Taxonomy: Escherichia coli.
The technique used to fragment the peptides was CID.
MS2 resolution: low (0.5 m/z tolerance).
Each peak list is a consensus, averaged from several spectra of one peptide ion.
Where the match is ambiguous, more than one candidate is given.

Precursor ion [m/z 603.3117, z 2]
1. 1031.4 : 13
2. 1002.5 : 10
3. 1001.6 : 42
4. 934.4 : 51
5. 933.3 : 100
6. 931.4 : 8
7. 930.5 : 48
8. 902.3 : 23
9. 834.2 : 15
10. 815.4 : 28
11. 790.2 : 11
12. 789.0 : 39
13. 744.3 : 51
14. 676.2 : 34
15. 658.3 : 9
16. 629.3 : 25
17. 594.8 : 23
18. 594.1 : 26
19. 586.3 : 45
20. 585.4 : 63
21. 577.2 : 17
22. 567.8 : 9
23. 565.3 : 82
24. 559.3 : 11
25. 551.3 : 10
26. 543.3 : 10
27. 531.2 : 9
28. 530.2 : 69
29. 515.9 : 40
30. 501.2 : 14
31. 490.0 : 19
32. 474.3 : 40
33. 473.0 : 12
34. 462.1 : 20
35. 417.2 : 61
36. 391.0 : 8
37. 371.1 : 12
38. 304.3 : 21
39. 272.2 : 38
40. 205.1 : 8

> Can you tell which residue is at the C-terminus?
That is arginine (R).

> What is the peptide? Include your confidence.
GFADADVIIER
Probability correct: 0.99

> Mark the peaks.
y3 (417.2), y4 (530.2), y5 (629.3), y6 (744.3), y7 (815.4), y8 (930.5), y9 (1001.6), y9 2+ (501.2), b2 (205.1), b4 (391.0), b5 (462.1), b6 (577.2), b7 (676.2), b9 (902.3), b10 (1031.4), precursor-H2O 2+ (594.1), y4 13C (531.2), y8 13C (931.4), y9 13C (1002.5)